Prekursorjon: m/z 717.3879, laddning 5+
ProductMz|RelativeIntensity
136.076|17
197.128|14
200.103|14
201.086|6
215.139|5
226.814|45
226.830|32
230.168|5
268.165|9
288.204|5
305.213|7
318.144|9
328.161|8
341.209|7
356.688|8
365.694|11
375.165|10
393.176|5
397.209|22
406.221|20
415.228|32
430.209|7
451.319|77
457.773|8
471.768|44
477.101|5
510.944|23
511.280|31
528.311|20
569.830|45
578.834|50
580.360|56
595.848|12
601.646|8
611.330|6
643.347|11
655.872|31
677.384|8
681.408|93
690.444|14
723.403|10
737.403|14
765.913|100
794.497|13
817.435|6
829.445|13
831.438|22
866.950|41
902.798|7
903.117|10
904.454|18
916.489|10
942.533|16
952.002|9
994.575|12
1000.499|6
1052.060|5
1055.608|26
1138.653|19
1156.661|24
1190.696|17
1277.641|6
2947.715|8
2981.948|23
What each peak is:
m/z 451.319: y1
m/z 580.360: y2
m/z 681.408: y3
m/z 341.209: y3++
m/z 794.497: y4
m/z 994.575: y6
m/z 1190.696: y8
m/z 595.848: y8++
m/z 677.384: y9++
m/z 643.347: b3
m/z 365.694: b4++
m/z 829.445: b5
m/z 415.228: b5++
m/z 942.533: b6
m/z 471.768: b6++
m/z 1055.608: b7
m/z 528.311: b7++
m/z 1156.661: b8
m/z 578.834: b8++
m/z 655.872: b10++
m/z 737.403: b11++
m/z 765.913: b12++
m/z 831.438: b13++
m/z 866.950: b14++
m/z 916.489: b15++
m/z 952.002: b16++
m/z 356.688: b4-H2O++
m/z 406.221: b5-H2O++
m/z 1138.653: b8-H2O
m/z 569.830: b8-H2O++
m/z 197.128: int PV
m/z 200.103: int AQ
m/z 201.086: int AE
m/z 215.139: int IT
m/z 268.165: int PVA
m/z 318.144: int PGY
m/z 328.161: int QAQ
m/z 375.165: int PGYG
m/z 397.209: int PVAE
m/z 136.076: Y immonium
m/z 305.213: tag ion
ID: [+304.2071]-NSHSVIITPGYGMAVAQAQYPVAEITEK[+304.2071], very high, 99%
Mass error: -0.5 ppm; Explained intensity: 77%; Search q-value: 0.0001; Stretches of unproven order: N1-H3, P9-G10, Q17-Q19, P21-V22, A23-E24

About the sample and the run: Protease for the digest: trypsin. Spectra from Orbitrap Fusion Lumos.